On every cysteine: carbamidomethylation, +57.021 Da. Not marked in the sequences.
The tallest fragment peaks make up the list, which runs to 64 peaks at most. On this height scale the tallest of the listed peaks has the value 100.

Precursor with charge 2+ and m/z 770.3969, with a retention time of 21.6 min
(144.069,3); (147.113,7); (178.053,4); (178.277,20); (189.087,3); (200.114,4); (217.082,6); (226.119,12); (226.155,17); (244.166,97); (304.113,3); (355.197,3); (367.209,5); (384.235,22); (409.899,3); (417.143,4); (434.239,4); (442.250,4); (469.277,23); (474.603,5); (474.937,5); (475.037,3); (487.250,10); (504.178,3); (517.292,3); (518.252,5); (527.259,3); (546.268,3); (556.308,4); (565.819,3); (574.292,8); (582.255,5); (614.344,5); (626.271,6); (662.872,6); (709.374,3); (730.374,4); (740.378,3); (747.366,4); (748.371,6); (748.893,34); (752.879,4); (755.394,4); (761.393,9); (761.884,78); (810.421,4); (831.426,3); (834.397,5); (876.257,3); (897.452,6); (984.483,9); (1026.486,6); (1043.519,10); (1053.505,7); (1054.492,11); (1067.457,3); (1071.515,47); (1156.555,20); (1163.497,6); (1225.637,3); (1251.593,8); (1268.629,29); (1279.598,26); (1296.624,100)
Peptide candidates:
#1 (carb)-RALPNNTSSSPQPK, fairly high
Matched intensity: 73%
Bonds covered: 9 of 13
Taxon: Homo sapiens
Fragment assignments: y1 147.113, internal TS 189.087, b1 200.114, internal PQ 226.119, y2-H2O 226.155, y2 244.166, y3-NH3 355.197, b3-NH3 367.209, b3 384.235, y4 469.277, b10-H2O²⁺ 527.259, y5 556.308, b6 709.374, y7 730.374, precursor-H2O²⁺ 761.393, precursor-NH3²⁺ 761.884, b7 810.421, y8 831.426, b8 897.452, b9 984.483, a10 1043.519, b10-H2O 1053.505, b10-NH3 1054.492, b10 1071.515, y11 1156.555, a12 1268.629, b12-NH3 1279.598, b12 1296.624

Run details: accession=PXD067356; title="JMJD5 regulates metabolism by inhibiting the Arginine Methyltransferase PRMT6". Organisms in this study: Homo sapiens and Mus musculus. Proteolysis: trypsin. The instrument in this experiment was Orbitrap Fusion Lumos; ions were fragmented by HCD.